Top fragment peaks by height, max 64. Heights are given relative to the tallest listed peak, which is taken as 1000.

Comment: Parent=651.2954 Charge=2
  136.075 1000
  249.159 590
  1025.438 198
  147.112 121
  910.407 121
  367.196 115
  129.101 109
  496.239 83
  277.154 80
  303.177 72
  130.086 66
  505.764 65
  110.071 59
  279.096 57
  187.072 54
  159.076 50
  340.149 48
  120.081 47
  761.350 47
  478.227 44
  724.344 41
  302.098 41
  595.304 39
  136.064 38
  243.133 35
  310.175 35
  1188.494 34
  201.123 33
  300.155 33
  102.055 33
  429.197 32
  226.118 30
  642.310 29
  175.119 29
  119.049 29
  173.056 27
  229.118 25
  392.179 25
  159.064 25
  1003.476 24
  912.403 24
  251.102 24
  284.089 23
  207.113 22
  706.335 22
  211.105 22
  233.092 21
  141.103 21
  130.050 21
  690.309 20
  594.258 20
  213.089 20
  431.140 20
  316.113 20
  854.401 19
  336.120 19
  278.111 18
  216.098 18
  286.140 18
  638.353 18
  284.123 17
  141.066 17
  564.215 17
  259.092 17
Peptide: LYDGEEVEGYK
Confidence: 0.99
Formula: C58H84N12O22
Precursor error: -4.7 ppm
Matched intensity: 76%
Backbone bonds with an ion: 9 of 10
Observed mass: 1300.576 Da
Assigned peaks: 147.112: y1, 310.175: y2, 367.196: y3, 496.239: y4, 595.304: y5, 724.344: y6, 910.407: y8, 1025.438: y9, 1188.494: y10, 277.154: b2, 392.179: b3, 129.101: y1-H2O, 130.086: y1-NH3, 478.227: y4-H2O, 706.335: y6-H2O, 249.159: a2, 159.076: int GE-CO, 173.056: int DG, 187.072: int GE, 201.123: int EV-CO, 211.105: int EV-H2O, 229.118: int EV, 251.102: int YD-CO, 259.092: int EE, 279.096: int YD, 286.140: int VEG, 302.098: int DGE, 316.113: int GEE, 431.140: int DGEE, 102.055: Imm-E, 136.075: Imm-Y

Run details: For digestion, trypsin was used. Instrument and fragmentation method: Q Exactive, HCD.